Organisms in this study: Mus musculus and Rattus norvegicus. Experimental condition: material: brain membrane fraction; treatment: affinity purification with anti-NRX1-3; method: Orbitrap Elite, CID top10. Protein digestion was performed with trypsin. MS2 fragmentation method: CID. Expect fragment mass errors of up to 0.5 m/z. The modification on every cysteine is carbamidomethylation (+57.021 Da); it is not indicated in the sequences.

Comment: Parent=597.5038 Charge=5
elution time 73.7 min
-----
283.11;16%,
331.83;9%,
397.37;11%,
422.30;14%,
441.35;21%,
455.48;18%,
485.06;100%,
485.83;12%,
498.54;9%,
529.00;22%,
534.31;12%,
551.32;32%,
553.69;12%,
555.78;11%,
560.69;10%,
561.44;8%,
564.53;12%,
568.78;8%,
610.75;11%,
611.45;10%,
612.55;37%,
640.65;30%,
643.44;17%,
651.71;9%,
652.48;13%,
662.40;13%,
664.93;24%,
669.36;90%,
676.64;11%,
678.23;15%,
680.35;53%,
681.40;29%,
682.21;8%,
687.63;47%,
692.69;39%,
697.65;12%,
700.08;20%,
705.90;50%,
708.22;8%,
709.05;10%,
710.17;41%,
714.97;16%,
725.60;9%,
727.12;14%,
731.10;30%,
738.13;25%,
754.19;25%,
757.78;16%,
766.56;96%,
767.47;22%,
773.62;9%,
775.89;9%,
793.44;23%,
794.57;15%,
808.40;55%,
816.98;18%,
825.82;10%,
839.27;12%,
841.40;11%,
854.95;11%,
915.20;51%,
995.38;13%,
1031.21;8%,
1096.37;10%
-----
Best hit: FYNHPLHFVFNDTKLDAMLEEFKK 99%
Elemental formula: C141H203N33O37S
Mass error: +2.9 ppm
Explained intensity: 48%
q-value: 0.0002
Neutral mass: 2982.483 Da
Residues whose order the peaks leave open: F1-H7, L15-A17, F22-K24
Peak identities: 422.30 (y3), 551.32 (y4), 680.35 (y5), 793.44 (y6), 612.55 (y10²⁺), 727.12 (y12²⁺), 485.06 (y12³⁺), 841.40 (y14²⁺), 915.20 (y15²⁺), 692.69 (y17³⁺), 455.48 (b7²⁺), 529.00 (b8²⁺), 709.05 (b11²⁺), 766.56 (b12²⁺), 816.98 (b13²⁺), 687.63 (b17³⁺), 1096.37 (b18²⁺), 283.11 (a2), 397.37 (y6²⁺ or a3), 534.31 (y4-NH3 or a4), 995.38 (y8 or b16²⁺), 681.40 (y5 iso1), 794.57 (y6 iso1)